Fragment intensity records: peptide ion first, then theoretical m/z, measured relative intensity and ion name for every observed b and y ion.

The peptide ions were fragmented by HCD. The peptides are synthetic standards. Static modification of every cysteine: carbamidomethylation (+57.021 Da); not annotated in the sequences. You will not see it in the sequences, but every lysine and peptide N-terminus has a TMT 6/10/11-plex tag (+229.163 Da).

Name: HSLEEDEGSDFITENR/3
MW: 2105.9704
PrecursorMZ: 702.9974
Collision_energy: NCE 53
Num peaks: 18
175.119 40 y1
184.118 17 b1++
227.634 19 b2++
284.176 4 b3++
289.162 41 y2
348.698 8 b4++
367.229 100 b1
413.219 3 b5++
418.204 7 y3
454.261 95 b2
470.732 2 b6++
519.252 21 y4
567.345 17 b3
632.336 8 y5
696.388 11 b4
779.405 7 y6
825.430 2 b5
940.457 3 b6

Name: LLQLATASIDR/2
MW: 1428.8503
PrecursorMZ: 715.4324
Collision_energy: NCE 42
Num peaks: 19
175.119 100 y1
290.146 7 y2
343.254 68 b1
403.230 4 y3
456.338 32 b2
490.262 5 y4
561.299 6 y5
584.397 49 b3
662.347 6 y6
697.481 20 b4
733.384 9 y7
768.518 13 b5
846.468 9 y8
869.566 6 b6
940.603 2 b7
974.527 7 y9
1027.635 2 b8
1087.611 11 y10
1255.746 3 b10

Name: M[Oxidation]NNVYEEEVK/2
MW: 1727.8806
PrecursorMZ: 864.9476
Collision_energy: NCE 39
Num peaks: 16
376.276 100 y1
377.206 11 b1
475.344 56 y2
491.249 4 b2
604.387 29 y3
605.291 11 b3
704.360 8 b4
733.429 26 y4
862.472 20 y5
867.423 3 b5
996.466 2 b6
1025.535 32 y6
1124.604 7 y7
1238.647 3 y8
1254.551 2 b8
1352.690 5 y9

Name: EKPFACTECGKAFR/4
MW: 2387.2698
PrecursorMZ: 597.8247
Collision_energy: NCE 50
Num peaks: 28
175.119 100 y1
322.187 13 y2
358.739 57 b2++
359.213 79 b1
393.224 17 y3
407.265 12 b3++
480.800 60 b4++
484.271 5 y6++
516.318 33 b5++
548.792 2 y7++
596.333 14 b6++
599.316 2 y8++
646.857 4 b7++
677.362 3 y13+++
679.331 2 y9++
711.379 5 b8++
716.471 9 b2
750.482 2 y4
807.504 8 y5
836.910 4 y12++
967.534 11 y6
1031.629 3 b5
1096.577 5 y7
1197.625 6 y8
1357.655 6 y9
1428.693 7 y10
1575.761 3 y11
1672.814 6 y12

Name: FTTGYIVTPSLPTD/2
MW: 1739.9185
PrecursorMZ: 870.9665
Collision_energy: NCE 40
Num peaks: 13
134.045 2 y1
235.092 29 y2
332.145 64 y3
377.239 15 b1
445.229 3 y4
478.286 13 b2
579.334 10 b3
629.314 3 y6
636.355 43 b4
799.419 100 b5
912.503 65 b6
1011.571 27 b7
1112.619 10 b8

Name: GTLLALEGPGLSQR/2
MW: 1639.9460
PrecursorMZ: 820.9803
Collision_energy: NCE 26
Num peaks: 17
175.119 22 y1
287.192 9 b1
303.178 4 y2
388.239 18 b2
390.210 10 y3
501.323 31 b3
614.407 45 b4
657.368 13 y6
685.445 36 b5
714.389 100 y7
798.529 33 b6
843.432 25 y8
927.571 71 b7
956.516 17 y9
1027.553 26 y10
1253.721 5 y12
1354.769 4 y13

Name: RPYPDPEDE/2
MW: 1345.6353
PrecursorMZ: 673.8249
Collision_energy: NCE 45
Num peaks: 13
148.060 11 y1
263.087 6 y2
372.224 25 b4++
386.271 21 b1
392.130 1 y3
429.737 100 b5++
478.264 4 b6++
483.324 4 b2
489.183 10 y4
542.785 1 b7++
646.387 9 b3
743.440 4 b4
858.467 19 b5

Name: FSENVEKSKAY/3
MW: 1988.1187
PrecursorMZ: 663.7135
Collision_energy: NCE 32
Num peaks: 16
377.239 50 b1
464.271 20 b2
527.837 80 y5++
592.358 30 y6++
593.313 40 b3
610.376 20 y3
641.892 30 y7++
646.866 50 b7++
690.382 20 b8++
697.408 50 y4
698.914 70 y8++
707.356 40 b4
763.435 20 y9++
806.425 30 b5
806.951 100 y10++
935.467 30 b6

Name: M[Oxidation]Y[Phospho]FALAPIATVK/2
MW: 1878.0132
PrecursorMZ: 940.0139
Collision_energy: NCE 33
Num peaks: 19
376.276 58 y1
377.206 9 b1
475.344 21 y2
576.392 26 y3
620.235 5 b2
647.429 26 y4
760.513 3 y5
767.304 7 b3
838.341 13 b4
857.566 100 y6
928.603 39 y7
951.425 21 b5
1022.462 40 b6
1041.687 12 y8
1112.724 8 y9
1232.599 4 b8
1259.792 6 y10
1303.636 2 b9
1502.822 4 y11

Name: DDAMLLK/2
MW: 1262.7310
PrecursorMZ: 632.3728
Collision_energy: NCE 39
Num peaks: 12
345.197 42 b1
376.276 84 y1
460.224 100 b2
489.360 44 y2
531.261 42 b3
602.444 25 y3
662.302 62 b4
733.484 13 y4
775.386 46 b5
804.521 27 y5
888.470 19 b6
919.548 11 y6

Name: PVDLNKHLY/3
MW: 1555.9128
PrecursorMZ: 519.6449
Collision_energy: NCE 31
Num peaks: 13
182.081 2 y1
295.165 6 y2
426.291 2 b2
432.224 5 y3
452.266 1 y5++
508.808 7 y6++
541.318 30 b3
563.355 100 b6++
631.885 40 b7++
654.402 7 b4
768.445 3 b5
789.482 1 y4
903.525 1 y5

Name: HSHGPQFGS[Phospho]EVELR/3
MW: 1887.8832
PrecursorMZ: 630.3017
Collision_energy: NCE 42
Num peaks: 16
175.119 100 y1
288.203 99 y2
296.164 34 b3++
324.674 73 b4++
367.229 76 b1
373.201 26 b5++
417.246 21 y3
437.230 60 b6++
454.261 85 b2
510.764 9 b7++
516.314 33 y4
539.275 7 b8++
591.320 55 b3
645.357 12 y5
648.342 54 b4
873.453 4 b6